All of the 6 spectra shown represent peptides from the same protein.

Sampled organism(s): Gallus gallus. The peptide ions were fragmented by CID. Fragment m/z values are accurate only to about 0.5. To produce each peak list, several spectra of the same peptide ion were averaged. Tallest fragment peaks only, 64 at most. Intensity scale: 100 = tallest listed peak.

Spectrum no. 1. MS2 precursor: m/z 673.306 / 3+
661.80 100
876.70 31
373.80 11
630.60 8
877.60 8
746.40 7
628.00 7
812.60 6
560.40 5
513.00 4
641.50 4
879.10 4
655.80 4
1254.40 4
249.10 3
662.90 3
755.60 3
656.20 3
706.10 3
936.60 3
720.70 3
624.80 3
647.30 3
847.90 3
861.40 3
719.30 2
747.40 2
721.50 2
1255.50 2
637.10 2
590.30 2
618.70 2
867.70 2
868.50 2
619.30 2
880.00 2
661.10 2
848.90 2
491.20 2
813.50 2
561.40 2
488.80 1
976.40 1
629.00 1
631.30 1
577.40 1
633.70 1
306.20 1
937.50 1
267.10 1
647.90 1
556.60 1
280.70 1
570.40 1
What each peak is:
y4: 560.40
y6: 746.40
y6^2+: 373.80
y7: 861.40
y8^2+: 513.00
y10^2+: 641.50
y11^2+: 706.10
y12^2+: 755.60
y13^2+: 812.60
y14^2+: 847.90
y15^2+: 876.70
y16^3+: 630.60
b11^2+: 637.10
b2-18: 249.10
b6-18: 590.30
b7-18: 719.30
b11-18^2+: 628.00
y4 isotope: 561.40
y6 isotope: 747.40
Best candidate: EHGANVEKEYDGEC(cam)RPK (very strong, 99%)

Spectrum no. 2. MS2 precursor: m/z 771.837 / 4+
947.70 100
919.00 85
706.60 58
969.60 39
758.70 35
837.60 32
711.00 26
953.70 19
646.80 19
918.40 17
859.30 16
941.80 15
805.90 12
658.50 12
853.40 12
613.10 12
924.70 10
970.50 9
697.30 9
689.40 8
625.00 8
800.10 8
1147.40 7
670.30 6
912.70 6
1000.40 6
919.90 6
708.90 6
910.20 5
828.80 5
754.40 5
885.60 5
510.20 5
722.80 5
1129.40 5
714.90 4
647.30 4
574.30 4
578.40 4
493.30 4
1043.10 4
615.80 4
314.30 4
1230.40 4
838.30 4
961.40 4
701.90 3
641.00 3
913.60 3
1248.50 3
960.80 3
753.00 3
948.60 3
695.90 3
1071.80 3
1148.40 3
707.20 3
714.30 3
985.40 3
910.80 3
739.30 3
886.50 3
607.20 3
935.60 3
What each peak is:
y6: 754.40
y11^2+: 658.50
y14^2+: 837.60
y15^2+: 919.00
y15^3+: 613.10
y16^2+: 969.60
y16^3+: 646.80
y17^2+: 1043.10
y21^3+: 805.90
y22^3+: 859.30
y24^3+: 924.70
y25^3+: 953.70
b3: 314.30
b5: 510.20
b6: 670.30
b10: 1000.40
b11: 1147.40
b12: 1248.50
b13^2+: 706.60
b13-18^2+: 697.30
y22-18^3+ or y22-17^3+: 853.40
b11 isotope: 1148.40
Best candidate: ILSPVC(cam)GTDGFTYDNEC(cam)GIC(cam)AHNAEQR (very strong, 99%)

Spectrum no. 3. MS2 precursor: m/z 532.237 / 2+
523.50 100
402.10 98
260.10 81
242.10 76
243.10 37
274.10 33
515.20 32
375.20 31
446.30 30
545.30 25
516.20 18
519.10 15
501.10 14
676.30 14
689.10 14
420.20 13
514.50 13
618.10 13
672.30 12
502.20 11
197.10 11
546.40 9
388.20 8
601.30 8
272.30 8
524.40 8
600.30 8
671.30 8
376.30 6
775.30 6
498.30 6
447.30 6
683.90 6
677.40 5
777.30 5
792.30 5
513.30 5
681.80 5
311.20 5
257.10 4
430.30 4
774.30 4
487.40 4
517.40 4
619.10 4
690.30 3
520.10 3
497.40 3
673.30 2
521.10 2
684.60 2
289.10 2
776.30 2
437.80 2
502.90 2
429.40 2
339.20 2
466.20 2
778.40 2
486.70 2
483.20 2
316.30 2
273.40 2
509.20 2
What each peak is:
y2: 272.30
y3: 375.20
y4: 446.30
y5: 545.30
y6: 676.30
y7: 777.30
b4: 388.20
b5: 519.10
b6: 618.10
b7: 689.10
b8: 792.30
b5-18: 501.10
b6-18: 600.30
b6-17: 601.30
b7-18: 671.30
b7-17: 672.30
b8-18: 774.30
b8-17: 775.30
precursor-18^2+: 523.50
y3 isotope: 376.30
y4 isotope: 447.30
b5 isotope: 520.10
y5 isotope: 546.40
b6 isotope: 619.10
b7-17 isotope: 673.30
y6 isotope: 677.40
b8-17 isotope: 776.30
y7 isotope: 778.40
Best candidate: DGNTMVACPR (very strong, 99%)

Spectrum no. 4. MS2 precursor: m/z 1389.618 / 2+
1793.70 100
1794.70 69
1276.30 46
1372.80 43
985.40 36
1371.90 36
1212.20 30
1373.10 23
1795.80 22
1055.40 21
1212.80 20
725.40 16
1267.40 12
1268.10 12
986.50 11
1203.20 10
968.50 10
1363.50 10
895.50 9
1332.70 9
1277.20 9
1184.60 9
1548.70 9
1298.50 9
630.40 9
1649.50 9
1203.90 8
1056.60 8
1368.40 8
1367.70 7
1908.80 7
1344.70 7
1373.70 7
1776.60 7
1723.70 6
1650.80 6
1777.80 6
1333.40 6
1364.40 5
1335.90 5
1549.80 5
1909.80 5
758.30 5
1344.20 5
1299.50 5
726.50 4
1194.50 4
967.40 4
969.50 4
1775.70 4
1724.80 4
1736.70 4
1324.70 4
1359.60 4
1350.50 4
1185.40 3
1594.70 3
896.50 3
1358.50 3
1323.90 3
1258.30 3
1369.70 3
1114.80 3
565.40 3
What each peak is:
y4: 565.40
y5: 725.40
y7: 895.50
y8: 1055.40
y9: 1184.60
y10: 1298.50
y12: 1548.70
y13: 1649.50
y14: 1736.70
y15: 1793.70
y16: 1908.80
y21^2+: 1212.20
y22^2+: 1276.30
y23^2+: 1332.70
b9: 985.40
b15: 1594.70
b16: 1723.70
y11-18: 1367.70
y15-18: 1775.70
y15-17: 1776.60
y21-18^2+: 1203.20
b9-18: 967.40
b9-17: 968.50
y5 isotope: 726.50
y7 isotope: 896.50
b9-17 isotope: 969.50
b9 isotope: 986.50
y8 isotope: 1056.60
y9 isotope: 1185.40
y10 isotope: 1299.50
y12 isotope: 1549.80
b16 isotope: 1724.80
y15 isotope: 1794.70
y16 isotope: 1909.80
Best candidate: NLKPVC(cam)GTDGSTYSNEC(cam)GIC(cam)LYNR (very strong, 99%)

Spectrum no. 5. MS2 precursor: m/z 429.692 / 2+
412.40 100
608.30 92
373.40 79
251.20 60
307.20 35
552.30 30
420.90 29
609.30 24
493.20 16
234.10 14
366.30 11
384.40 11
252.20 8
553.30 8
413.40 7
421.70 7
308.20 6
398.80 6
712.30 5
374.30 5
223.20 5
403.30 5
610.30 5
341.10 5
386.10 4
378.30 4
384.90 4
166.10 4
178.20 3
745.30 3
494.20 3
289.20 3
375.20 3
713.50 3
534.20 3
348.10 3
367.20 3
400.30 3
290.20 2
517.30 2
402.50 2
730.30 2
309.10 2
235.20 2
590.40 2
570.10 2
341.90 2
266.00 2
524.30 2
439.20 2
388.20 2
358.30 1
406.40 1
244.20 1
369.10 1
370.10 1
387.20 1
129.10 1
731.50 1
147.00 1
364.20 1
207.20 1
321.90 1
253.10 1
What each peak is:
y2: 307.20
y4: 493.20
y5: 608.30
y6: 745.30
y6^2+: 373.40
b2: 251.20
b3: 366.30
b5: 552.30
b6: 712.30
y2-18: 289.20
b5-18: 534.20
a2: 223.20
precursor-18^2+: 420.90
b3 isotope: 367.20
y4 isotope: 494.20
b5 isotope: 553.30
y5 isotope: 609.30
Best candidate: LHDGEC(cam)K (very strong, 99%)

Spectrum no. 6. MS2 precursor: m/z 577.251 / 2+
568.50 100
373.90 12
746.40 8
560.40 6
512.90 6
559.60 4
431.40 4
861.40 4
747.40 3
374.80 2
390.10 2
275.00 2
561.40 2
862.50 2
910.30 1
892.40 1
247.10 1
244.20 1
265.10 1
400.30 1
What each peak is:
y2: 244.20
y3: 400.30
y4: 560.40
y6: 746.40
y6^2+: 373.90
y7: 861.40
y7^2+: 431.40
y8^2+: 512.90
b7-18: 892.40
a2: 265.10
precursor-18^2+: 568.50
y4 isotope: 561.40
y6 isotope: 747.40
y7 isotope: 862.50
Best candidate: EYDGEC(cam)RPK (very strong, 99%)

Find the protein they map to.
Ovoinhibitor (SPINK5, P10184).

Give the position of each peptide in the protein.
NLKPVCGTDGSTYSNECGICLYNR (93-116), EHGANVEKEYDGECRPK (117-133), EYDGECRPK (125-133), DGNTMVACPR (148-157), LHDGECK (190-196), ILSPVCGTDGFTYDNECGICAHNAEQR (224-250).

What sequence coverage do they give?
That is 85 of 517 residues, so 16%.